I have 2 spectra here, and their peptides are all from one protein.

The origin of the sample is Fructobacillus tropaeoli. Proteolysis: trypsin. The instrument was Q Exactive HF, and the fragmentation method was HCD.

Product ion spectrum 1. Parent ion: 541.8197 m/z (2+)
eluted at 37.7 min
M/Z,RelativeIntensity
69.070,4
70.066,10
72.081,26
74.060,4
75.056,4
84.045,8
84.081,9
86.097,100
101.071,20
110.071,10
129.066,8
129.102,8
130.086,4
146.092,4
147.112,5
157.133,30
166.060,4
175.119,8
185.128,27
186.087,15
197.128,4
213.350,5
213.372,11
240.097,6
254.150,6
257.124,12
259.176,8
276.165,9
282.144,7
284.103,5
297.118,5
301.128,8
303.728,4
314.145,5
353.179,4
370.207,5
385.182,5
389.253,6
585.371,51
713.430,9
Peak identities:
70.066: immonium P
72.081: immonium V
74.060: immonium T
84.045: immonium Q-NH3
86.097: immonium L/I
101.071: immonium Q
129.066: internal-AG
157.133: a2
175.119: y1
185.128: b2
186.087: internal-GQ
197.128: internal-PV
257.124: internal-QQ
276.165: y2
314.145: internal-GQQ
353.179: b4-NH3
370.207: b4
385.182: internal-AGQQ
389.253: y3
585.371: y5
713.430: y6
Match: IAGQQPVITR
Confidence: confident

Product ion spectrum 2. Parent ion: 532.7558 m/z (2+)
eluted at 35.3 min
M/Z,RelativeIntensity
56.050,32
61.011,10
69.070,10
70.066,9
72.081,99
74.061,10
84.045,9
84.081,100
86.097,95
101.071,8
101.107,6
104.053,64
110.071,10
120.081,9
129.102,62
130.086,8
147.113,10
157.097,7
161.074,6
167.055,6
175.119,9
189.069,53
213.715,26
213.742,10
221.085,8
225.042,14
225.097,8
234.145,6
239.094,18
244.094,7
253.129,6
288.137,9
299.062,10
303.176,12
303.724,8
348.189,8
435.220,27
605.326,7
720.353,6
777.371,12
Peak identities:
72.081: immonium V
84.081: immonium K-NH3
101.107: immonium K
104.053: immonium M
129.102: y1-H2O
130.086: y1-NH3
147.113: y1
161.074: a2
189.069: b2
234.145: y2
244.094: internal-GDA
288.137: b3
348.189: y3
435.220: y4
605.326: y6
720.353: y7
777.371: y8
Match: MGVGDAVSNSK
Confidence: confident

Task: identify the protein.
Large ribosomal subunit protein uL5 (rplE, A0A3F3HBK9).

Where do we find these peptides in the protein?
MGVGDAVSNSK (39-49), IAGQQPVITR (61-70).

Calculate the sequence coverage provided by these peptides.
Covered residues: 21/180 (12%).